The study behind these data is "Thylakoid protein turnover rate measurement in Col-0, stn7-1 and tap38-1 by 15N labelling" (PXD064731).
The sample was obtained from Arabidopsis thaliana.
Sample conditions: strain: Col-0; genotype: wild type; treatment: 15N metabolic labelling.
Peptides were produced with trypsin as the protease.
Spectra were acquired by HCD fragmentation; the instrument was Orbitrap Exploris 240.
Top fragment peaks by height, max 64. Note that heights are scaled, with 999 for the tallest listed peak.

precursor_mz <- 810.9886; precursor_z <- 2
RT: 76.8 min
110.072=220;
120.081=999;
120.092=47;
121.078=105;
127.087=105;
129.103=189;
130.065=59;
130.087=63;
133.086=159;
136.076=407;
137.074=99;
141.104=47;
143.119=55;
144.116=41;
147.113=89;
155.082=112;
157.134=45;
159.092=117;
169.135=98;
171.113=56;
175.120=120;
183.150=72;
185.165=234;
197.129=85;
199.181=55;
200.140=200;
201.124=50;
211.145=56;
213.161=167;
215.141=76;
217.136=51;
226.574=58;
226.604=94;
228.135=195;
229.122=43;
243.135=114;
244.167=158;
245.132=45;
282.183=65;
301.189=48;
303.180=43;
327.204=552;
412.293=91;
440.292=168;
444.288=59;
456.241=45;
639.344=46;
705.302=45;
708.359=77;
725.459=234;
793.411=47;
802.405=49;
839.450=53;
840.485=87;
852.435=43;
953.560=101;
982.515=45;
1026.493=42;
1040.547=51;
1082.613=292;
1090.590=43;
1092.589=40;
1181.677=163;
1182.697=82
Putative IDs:
  LVNLVEIDPLASIPK, 99%
Modified residues: none
Explained intensity: 36%
Bonds covered: 10 of 14
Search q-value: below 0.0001
Peak annotations: b3 = 327.204, y10 = 1082.613, a2 = 185.165, y7 = 725.459, y1-18 = 129.103, b4 = 440.292, b2 = 213.161, y11 = 1181.677, y2 = 244.167, y9 = 953.560, a4 = 412.293, y1 = 147.113, y8 = 840.485, PLA internal = 282.183, y1-17 = 130.087, y4 = 444.288